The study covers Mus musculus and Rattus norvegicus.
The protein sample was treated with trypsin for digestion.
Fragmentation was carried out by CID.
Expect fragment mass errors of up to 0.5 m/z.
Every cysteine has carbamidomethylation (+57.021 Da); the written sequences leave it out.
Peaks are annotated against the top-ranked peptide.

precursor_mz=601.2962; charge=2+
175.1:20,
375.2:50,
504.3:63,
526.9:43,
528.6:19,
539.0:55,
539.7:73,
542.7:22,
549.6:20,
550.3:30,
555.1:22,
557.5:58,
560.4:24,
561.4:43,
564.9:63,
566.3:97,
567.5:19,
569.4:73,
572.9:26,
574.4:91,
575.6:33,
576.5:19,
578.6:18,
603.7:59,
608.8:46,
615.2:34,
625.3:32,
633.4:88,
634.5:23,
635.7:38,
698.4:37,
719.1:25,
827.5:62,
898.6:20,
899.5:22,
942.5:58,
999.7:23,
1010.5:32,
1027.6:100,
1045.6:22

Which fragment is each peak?
175.1 (y1+), 375.2 (y3+), 504.3 (y4+), 633.4 (y5+), 569.4 (b5+), 698.4 (b6+), 827.5 (b7+), 898.6 (b8+), 1027.6 (b9+), 1010.5 (b9-NH3+), 634.5 (y5+ M+1)

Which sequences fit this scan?
NQGLREEAER - firm, 99%

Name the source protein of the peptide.
Huntingtin-interacting protein 1-related protein (Hip1r, Q9JKY5, Mus musculus), residues 429 to 438 (shared; other genes: 2).